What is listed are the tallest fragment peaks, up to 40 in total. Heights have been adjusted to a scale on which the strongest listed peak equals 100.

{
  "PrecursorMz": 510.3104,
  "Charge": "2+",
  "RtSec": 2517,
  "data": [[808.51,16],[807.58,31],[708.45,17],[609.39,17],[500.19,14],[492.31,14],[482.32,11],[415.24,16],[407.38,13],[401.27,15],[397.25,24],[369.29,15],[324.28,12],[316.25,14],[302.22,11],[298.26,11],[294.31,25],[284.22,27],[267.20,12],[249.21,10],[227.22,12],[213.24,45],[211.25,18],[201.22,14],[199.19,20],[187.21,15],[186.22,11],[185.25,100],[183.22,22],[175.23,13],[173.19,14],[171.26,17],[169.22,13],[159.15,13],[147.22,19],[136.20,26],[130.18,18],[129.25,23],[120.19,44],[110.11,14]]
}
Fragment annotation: 147.22: y1 +K, 407.38: y3 +LF, 609.39: y5 +SD, 708.45: y6 +V, 807.58: y7 +V, 213.24: b2 +VI, 129.25: y1-H2O, 185.25: a2, 284.22: a3, 294.31: b3-H2O or y2, 120.19: imm(F), 808.51: y7 isotope
Best hit: VIVVSDLFK (99%)
Formula: C49H82N10O13; Bond coverage: 5 of 8; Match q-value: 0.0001; Protein match: Uncharacterized protein LOC551959 (LOC551959, A0A7M7RAF3); Location: 69-77; Neutral mass: 1018.606 Da

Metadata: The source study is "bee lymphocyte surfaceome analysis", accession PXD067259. Material from Apis mellifera was analysed. Experimental condition: material: hemocytes; extract: cell-surface tryptic shaving peptides. Protein digestion was performed with trypsin. The peptide ions were fragmented by HCD; the mass spectrometer was Orbitrap Exploris 240. Fragments were measured at unit resolution, so match them within 0.5 m/z.